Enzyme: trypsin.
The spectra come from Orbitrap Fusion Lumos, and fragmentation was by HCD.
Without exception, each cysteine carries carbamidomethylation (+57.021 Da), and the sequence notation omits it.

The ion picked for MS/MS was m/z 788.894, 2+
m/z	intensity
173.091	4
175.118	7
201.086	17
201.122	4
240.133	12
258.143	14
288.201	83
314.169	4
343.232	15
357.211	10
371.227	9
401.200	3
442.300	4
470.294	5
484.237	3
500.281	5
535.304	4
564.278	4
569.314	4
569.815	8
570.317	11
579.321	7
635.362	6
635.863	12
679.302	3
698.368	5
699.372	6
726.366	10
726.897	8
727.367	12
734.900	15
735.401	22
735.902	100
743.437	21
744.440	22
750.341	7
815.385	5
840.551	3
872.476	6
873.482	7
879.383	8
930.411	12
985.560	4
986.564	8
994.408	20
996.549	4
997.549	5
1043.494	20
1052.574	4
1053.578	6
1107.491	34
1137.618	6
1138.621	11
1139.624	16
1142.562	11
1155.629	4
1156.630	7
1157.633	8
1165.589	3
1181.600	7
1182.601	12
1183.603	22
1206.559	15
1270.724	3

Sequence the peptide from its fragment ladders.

For the precursor at m/z 788.894 in charge state 2+, the neutral mass is 1575.773 Da.

y series (read from the C-terminus; start 19.018, water plus a proton):
y1 175.118: +156.100 = R
y2 288.201: +113.083 = L/I
y4 564.278: +276.077 = a gap consistent with E + M(+15.99)
y5 679.302: +115.024 = D
y6 750.341: +71.039 = A
y7 879.383: +129.042 = E
y8 994.408: +115.025 = D
y9 1107.491: +113.083 = L/I
y10 1206.559: +99.068 = V
Subtracting the last y ion from MH+: 370.22 = a gap of unknown composition

Start at 1.007 (a proton) and follow the b series from the N-terminus:
b2 201.122: +200.115 = a gap consistent with L/I + S, or T + V
b3 258.143: +57.021 = G
b4 371.227: +113.084 = L/I
b5 470.294: +99.067 = V

Together the steps give [200.115 Da]GLVLDEAD[276.077 Da]LR, with each open stretch written as its mass. Read L as L or I.

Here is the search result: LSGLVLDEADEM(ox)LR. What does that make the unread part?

Gap 200.115 -> LS (200.116)
Gap 276.077 -> EM(ox) (276.078)
The peptide's calculated mass is 1575.781 Da.

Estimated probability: 99%
Interpreted peaks:
175.118,y1+
201.122,b2+
240.133,b3-H2O+
258.143,b3+
288.201,y2+
343.232,a4+
357.211,int(SGLV)
371.227,b4+
442.300,a5+
470.294,b5+
500.281,y4-CH4SO+
564.278,y4+
679.302,y5+
750.341,y6+
815.385,y7-CH4SO+
879.383,y7+
930.411,y8-CH4SO+
994.408,y8+
1043.494,y9-CH4SO+
1107.491,y9+
1142.562,y10-CH4SO+
1206.559,y10+